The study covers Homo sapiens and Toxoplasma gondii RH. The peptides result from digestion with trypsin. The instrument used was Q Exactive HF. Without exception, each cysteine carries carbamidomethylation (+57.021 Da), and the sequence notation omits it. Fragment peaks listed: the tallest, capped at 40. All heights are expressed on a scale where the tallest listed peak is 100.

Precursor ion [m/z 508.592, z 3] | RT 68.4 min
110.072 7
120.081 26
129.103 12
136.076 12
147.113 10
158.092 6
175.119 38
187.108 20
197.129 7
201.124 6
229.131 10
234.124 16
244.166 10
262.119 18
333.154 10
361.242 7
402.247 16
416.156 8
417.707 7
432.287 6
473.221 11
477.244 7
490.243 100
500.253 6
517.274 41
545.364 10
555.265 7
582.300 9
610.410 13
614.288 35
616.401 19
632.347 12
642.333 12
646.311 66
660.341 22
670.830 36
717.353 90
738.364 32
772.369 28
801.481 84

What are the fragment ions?
y1 +R = 175.119 | y3 +QV = 402.247 | y4 +D = 517.274 | y5 +E = 646.311 | y6 +A = 717.353 | b6 = 660.341 | y1-NH3 = 158.092 | b6-H2O = 642.333 | a6 = 632.347 | immonium F = 120.081

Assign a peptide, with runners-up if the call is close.
KLTEMGFAEDQVR [0.99]

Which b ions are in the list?
b6.

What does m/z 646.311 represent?
The ion y5 gives the peak at m/z 646.311; it corresponds to the last 5 residues (EDQVR), charge 1+.

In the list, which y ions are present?
y1, y3, y4, y5 and y6.

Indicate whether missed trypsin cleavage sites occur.
Yes; the enzyme missed 1, after K1.